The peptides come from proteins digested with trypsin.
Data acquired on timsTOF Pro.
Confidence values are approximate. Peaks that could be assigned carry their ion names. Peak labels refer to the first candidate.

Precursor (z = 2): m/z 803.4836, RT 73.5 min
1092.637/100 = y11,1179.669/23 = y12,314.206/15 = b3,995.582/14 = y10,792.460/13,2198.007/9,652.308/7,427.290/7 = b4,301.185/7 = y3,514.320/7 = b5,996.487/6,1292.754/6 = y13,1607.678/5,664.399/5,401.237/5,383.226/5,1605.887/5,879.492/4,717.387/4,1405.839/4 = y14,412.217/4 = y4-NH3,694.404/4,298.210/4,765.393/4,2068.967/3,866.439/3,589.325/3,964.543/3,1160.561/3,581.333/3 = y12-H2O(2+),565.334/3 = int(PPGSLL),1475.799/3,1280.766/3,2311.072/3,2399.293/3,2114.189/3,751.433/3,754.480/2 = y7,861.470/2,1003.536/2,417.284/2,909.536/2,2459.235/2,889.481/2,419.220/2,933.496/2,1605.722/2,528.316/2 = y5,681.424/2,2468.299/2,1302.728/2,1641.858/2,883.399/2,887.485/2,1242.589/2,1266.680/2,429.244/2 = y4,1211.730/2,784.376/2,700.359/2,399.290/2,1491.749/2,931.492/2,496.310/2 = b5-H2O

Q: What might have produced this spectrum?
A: {"TVILSPPGSLLVQPGK": "99%"}

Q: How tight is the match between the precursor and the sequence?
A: The m/z should be 803.4823 in theory, so the error is +1.6 ppm.